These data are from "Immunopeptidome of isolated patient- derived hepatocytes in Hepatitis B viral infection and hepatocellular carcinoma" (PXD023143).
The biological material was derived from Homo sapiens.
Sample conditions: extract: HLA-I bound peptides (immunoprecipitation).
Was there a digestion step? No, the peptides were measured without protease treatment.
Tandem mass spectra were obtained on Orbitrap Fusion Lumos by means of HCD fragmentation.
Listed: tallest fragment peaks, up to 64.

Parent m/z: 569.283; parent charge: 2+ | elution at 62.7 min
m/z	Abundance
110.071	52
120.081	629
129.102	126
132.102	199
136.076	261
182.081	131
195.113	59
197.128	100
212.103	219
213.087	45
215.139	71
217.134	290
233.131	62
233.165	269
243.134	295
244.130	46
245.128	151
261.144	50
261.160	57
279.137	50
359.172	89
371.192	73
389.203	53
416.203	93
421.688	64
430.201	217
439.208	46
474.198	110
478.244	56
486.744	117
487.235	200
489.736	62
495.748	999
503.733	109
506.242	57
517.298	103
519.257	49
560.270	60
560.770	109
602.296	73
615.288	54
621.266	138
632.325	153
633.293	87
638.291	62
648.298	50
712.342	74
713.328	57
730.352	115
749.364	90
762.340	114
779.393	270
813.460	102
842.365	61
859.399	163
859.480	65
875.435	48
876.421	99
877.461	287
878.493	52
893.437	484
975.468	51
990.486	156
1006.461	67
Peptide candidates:
#1 FPNFDKQEL (near certain)
Mods: none
Formula: C53H76N12O16
Monoisotopic mass: 1136.5502 Da
Cleavages seen: 8 of 8
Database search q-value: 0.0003
Organism: Homo sapiens
Observed mass: 1136.551 Da
Peak assignments: imm(F) 120.081, y1 132.102, internal PN 212.103, a2 217.134, y2-H2O 243.134, internal DK 244.130, b2 245.128, y2 261.144, b3 359.172, y3-H2O 371.192, y3 389.203, internal PNFD 474.198, a4 478.244, y8-H2O^2 486.744, y8-NH3^2 487.235, y8^2 495.748, b8^2 503.733, b4 506.242, y4 517.298, internal FDKQ 519.257, p-NH3^2 560.770, internal PNFDK 602.296, b5 621.266, y5 632.325, internal PNFDKQ 730.352, b6 749.364, y6 779.393, y7 893.437, y8 990.486, b8 1006.461